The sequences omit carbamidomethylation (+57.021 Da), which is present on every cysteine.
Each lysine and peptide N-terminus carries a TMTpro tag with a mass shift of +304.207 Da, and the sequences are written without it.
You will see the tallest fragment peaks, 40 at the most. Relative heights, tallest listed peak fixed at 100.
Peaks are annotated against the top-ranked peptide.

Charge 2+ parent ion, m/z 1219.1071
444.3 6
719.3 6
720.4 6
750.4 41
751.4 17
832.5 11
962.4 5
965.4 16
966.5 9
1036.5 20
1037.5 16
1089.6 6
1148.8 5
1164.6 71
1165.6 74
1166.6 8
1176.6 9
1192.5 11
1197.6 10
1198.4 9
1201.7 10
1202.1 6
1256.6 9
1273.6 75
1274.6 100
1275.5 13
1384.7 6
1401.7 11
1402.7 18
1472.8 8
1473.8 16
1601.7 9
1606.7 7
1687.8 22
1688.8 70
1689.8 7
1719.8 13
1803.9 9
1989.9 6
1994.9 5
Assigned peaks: 444.3 y4 | 719.3 y6 +QF | 832.5 y7 +I | 1089.6 y9 +QE | 1176.6 y10 +S | 1273.6 y11 +P | 1401.7 y12 +Q | 1472.8 y13 +A | 1687.8 y15 +SQ | 750.4 b4 | 965.4 b6 +SQ | 1036.5 b7 +A | 1164.6 b8 +Q | 1256.6 y11-NH3 | 1384.7 y12-NH3 | 751.4 b4 13C | 966.5 b6 13C | 1037.5 b7 13C
Best match: GSWDSQAQPSQEIQFTPAR
How sure: 0.99
Formula: C100[13C]7H162N28[15N]2O35
Theoretical neutral mass: 2436.1994 Da
Precursor error: +0.1 ppm
Intensity explained: 46%
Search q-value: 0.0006
Protein: Aconitate hydratase (KY5_6133, A0A291QHG3)
Protein positions: 62-80
Neutral mass: 2436.200 Da
Specificity: one end was not made by the enzyme

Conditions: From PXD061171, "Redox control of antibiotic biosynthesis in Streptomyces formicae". This one is from Streptomyces formicae. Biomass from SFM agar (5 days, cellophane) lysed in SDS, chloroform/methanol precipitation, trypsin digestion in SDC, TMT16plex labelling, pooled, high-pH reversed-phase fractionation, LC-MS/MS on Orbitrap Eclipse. Protease for the digest: trypsin. Instrument and fragmentation method: Orbitrap Eclipse, CID. Fragment m/z values are accurate only to about 0.5.